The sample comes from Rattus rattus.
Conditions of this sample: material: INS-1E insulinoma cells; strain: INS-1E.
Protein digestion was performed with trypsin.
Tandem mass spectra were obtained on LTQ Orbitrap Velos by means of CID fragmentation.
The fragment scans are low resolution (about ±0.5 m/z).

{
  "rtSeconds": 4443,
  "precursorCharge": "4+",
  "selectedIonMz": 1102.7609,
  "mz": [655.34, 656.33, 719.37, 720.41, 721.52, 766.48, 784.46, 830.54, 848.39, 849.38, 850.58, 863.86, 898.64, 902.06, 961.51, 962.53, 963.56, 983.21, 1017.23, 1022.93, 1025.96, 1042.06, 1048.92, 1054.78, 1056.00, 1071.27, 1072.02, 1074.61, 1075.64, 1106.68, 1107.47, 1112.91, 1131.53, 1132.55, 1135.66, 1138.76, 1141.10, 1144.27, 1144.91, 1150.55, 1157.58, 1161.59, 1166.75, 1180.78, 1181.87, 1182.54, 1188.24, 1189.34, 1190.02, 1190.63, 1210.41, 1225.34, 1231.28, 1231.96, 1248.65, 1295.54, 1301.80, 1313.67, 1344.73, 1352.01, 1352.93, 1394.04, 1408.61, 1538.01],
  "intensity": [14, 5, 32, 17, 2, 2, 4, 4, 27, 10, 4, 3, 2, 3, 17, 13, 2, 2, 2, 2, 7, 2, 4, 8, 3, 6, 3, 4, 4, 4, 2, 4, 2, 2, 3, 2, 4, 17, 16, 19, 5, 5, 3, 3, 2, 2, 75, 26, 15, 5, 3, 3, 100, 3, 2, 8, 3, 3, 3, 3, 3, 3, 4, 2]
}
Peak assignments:
- 719.37: y6
- 848.39: y7
- 961.51: y8
- 1074.61: y9
- 1161.59: y10
- 1248.65: y11
- 1131.53: b16^2+
- 720.41: y6 isotope
- 849.38: y7 isotope
- 962.53: y8 isotope
- 1075.64: y9 isotope
Possible peptides:
#1 [iTRAQ8plex]-TQQFFDEAELHHQQM[Oxidation]ADPDLLEESSSLLEPNEM[Oxidation]GR 0.90
Mods: an iTRAQ 8-plex tag on the N-terminus, oxidation on M15 and oxidation on M33 | Chemical formula: C180[13C]7H287N50[15N]O68S2 | Calculated monoisotopic mass: 4407.0214 Da | Error: -1.6 ppm | Cleavages seen: 7 of 34 | From protein: V-type proton ATPase subunit a (Atp6v0a1, Q2I6B4) | Measured neutral mass: 4407.014 Da | Stretches of unproven order: T1-A16, D17-S24, P30-R35